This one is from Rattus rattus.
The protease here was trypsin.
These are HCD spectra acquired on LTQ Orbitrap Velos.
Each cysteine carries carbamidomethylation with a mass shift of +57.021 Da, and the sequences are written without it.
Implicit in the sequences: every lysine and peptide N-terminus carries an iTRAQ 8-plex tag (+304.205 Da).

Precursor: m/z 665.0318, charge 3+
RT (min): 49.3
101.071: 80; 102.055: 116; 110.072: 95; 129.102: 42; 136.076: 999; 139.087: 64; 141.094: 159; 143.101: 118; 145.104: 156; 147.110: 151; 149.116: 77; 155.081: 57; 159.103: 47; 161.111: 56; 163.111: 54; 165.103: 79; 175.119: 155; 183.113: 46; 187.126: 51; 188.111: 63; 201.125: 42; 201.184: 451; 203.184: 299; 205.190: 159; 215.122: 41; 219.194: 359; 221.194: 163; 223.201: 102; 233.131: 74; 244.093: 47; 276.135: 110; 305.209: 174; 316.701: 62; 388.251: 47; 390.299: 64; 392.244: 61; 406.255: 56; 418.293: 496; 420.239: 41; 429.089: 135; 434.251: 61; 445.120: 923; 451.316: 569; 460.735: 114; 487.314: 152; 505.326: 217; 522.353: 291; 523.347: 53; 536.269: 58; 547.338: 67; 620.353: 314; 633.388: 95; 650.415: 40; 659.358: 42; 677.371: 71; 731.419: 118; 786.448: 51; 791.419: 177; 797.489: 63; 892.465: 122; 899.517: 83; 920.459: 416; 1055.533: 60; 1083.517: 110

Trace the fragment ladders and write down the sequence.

The precursor m/z of 665.0318 at charge 3+ translates to a neutral mass of 1992.074 Da.

Stepping through the y ions from the C-terminus, beginning from water plus a proton (19.018):
y1 451.316: +432.298 = K(+304.21)
y2 522.353: +71.037 = A
y3 650.415: +128.062 = Q
y4 797.489: +147.074 = F
From: last y ion; to: whole peptide (MH+); difference: 1195.59 = an unresolved gap

With a proton (1.007) as the starting point, the b ladder from the N-terminus reads:
b1 418.293: +417.286 = L/I with the terminal +304.21
b2 505.326: +87.033 = S
b3 620.353: +115.027 = D
b4 677.371: +57.018 = G
b5 791.419: +114.048 = N
b6 920.459: +129.040 = E
b7 1083.517: +163.058 = Y

Between the cleavages of b 1083.517 and y 797.489, by the precursor mass: 113.08 = L/I

So the match is LSDGNEYLFQAK, and its mass works out to 1992.078 Da. The masses do not tell L from I, so that choice is not read from the ladders.

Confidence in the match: 99%
Ions assigned: y1 (451.316); y2 (522.353); y3 (650.415); y4 (797.489); b1 (418.293); b2 (505.326); b3 (620.353); b4 (677.371); b5 (791.419); b6 (920.459); b7 (1083.517); y3-17 (633.388); b2-18 (487.314); a1 (390.299); a6 (892.465); a7 (1055.533); precursor-17^3+ (659.358); int(NE) (244.093); int(FQ) (276.135); imm(Q) (101.071); imm(E) (102.055); imm(Y) (136.076); intact tag (305.209)